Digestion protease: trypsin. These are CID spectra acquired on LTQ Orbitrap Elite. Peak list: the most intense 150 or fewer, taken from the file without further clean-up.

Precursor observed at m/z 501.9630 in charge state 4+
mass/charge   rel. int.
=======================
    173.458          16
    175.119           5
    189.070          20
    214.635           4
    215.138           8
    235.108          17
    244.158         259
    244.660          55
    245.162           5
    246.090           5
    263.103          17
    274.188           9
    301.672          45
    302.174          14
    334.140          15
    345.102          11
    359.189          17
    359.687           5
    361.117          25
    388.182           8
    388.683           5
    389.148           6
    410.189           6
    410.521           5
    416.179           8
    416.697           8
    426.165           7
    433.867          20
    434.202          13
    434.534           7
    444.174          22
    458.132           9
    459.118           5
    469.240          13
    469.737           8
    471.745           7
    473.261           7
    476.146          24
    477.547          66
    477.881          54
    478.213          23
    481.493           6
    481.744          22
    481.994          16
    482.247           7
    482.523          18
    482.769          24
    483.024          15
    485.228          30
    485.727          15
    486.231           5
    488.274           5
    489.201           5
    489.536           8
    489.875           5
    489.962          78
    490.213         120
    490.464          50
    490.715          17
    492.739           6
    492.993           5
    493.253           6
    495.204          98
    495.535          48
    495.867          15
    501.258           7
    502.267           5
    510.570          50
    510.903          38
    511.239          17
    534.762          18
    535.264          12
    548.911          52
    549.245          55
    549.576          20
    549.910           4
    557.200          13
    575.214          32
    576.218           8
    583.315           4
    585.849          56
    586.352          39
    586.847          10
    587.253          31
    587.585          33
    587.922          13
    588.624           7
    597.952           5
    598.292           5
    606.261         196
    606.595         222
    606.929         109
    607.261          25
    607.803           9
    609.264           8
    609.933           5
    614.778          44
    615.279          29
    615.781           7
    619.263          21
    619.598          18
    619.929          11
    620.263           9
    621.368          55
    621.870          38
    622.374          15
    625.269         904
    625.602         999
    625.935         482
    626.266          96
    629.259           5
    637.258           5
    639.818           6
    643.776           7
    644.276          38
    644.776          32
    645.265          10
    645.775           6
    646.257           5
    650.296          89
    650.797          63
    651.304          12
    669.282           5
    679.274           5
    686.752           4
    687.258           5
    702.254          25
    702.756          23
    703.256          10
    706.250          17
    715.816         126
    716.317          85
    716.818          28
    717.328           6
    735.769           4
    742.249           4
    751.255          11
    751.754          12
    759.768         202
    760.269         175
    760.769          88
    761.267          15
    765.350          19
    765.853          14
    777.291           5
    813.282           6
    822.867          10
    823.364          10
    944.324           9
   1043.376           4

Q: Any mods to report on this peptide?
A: Reportable modification: yes; carbamidomethylation on C9 and deamidation on N14.

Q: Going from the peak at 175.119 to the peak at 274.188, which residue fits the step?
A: The residue mass of valine (V) is 99.068, which matches the gap of 99.069.

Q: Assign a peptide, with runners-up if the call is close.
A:
  MGGDDVMAC[+57.0215]VHDDN[+0.9840]GRVR: 99%

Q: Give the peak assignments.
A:
| m/z | ion |
|---|---|
| 175.119 | y1 |
| 274.188 | y2 |
| 244.158 | y4++ |
| 301.672 | y5++ |
| 359.189 | y6++ |
| 416.697 | y7++ |
| 485.228 | y8++ |
| 534.762 | y9++ |
| 614.778 | y10++ |
| 410.189 | y10+++ |
| 650.296 | y11++ |
| 433.867 | y11+++ |
| 715.816 | y12++ |
| 477.547 | y12+++ |
| 765.350 | y13++ |
| 510.570 | y13+++ |
| 822.867 | y14++ |
| 548.911 | y14+++ |
| 587.253 | y15+++ |
| 606.261 | y16+++ |
| 625.269 | y17+++ |
| 189.070 | b2 |
| 246.090 | b3 |
| 361.117 | b4 |
| 476.146 | b5 |
| 575.214 | b6 |
| 706.250 | b7 |
| 777.291 | b8 |
| 702.254 | b13++ |
| 759.768 | b14++ |
| 458.132 | b5-H2O |
| 557.200 | b6-H2O |
| 751.255 | b14-NH3++ |
| 345.102 | int GGDD |
| 244.660 | y4++ 13C |
| 245.162 | y4++ 13C2 |
| 302.174 | y5++ 13C |
| 359.687 | y6++ 13C |
| 410.521 | y10+++ 13C |
| 434.202 | y11+++ 13C |
| 434.534 | y11+++ 13C2 |
| 477.881 | y12+++ 13C |
| 478.213 | y12+++ 13C2 |
| 485.727 | y8++ 13C |
| 486.231 | y8++ 13C2 |
| 510.903 | y13+++ 13C |
| 511.239 | y13+++ 13C2 |
| 535.264 | y9++ 13C |
| 549.245 | y14+++ 13C |
| 549.576 | y14+++ 13C2 |
| 549.910 | y14+++ 13C3 |
| 576.218 | b6 13C |
| 587.585 | y15+++ 13C |
| 587.922 | y15+++ 13C2 |
| 606.595 | y16+++ 13C |
| 606.929 | y16+++ 13C2 |
| 607.261 | y16+++ 13C3 |
| 615.279 | y10++ 13C |
| 615.781 | y10++ 13C2 |
| 625.602 | y17+++ 13C |
| 625.935 | y17+++ 13C2 |
| 626.266 | y17+++ 13C3 |
| 650.797 | y11++ 13C |
| 651.304 | y11++ 13C2 |
| 702.756 | b13++ 13C |
| 703.256 | b13++ 13C2 |
| 716.317 | y12++ 13C |
| 716.818 | y12++ 13C2 |
| 751.754 | b14-NH3++ 13C |
| 760.269 | b14++ 13C |
| 760.769 | b14++ 13C2 |
| 761.267 | b14++ 13C3 |
| 765.853 | y13++ 13C |
| 823.364 | y14++ 13C |